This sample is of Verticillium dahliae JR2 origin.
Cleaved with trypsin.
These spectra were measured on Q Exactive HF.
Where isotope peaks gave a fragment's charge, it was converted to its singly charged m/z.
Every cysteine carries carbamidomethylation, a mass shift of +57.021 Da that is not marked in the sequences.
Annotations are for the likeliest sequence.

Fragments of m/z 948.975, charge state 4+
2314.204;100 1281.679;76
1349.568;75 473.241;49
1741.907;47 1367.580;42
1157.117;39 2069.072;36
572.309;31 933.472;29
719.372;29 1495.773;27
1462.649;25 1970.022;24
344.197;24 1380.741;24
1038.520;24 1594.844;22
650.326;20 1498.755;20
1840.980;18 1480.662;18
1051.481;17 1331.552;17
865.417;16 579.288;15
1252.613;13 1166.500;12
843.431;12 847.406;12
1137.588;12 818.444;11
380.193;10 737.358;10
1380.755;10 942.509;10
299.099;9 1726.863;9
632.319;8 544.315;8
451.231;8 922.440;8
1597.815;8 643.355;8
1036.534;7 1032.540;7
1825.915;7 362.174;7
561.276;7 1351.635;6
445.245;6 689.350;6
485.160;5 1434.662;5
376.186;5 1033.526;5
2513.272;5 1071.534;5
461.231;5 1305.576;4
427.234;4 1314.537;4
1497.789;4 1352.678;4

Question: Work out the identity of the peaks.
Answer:
1281.679 y11
1349.568 b13-H2O
473.241 internal PFVE
1741.907 y15
1367.580 b13
1157.117 y20++
572.309 internal PFVEV
719.372 internal PFVEVF
1495.773 y13
1462.649 b14-H2O
1970.022 y17
344.197 internal PFV
1380.741 y12
1594.844 y14
650.326 b6
1840.980 y16
1480.662 b14
1051.481 b10
865.417 b8
579.288 b5
1166.500 b11
843.431 y7
847.406 b8-H2O
380.193 b3
737.358 b7
942.509 y8
632.319 b6-H2O
451.231 b4
922.440 b9
643.355 y5
362.174 internal FVD
561.276 b5-H2O
445.245 internal SIPF
376.186 internal FVE
1071.534 y9
1352.678 b25-H2O++

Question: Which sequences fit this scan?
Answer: ELHAQASQGEDNSIPFVEVFVDVPLEVAEQRDPK
Match confidence: near certain, 99%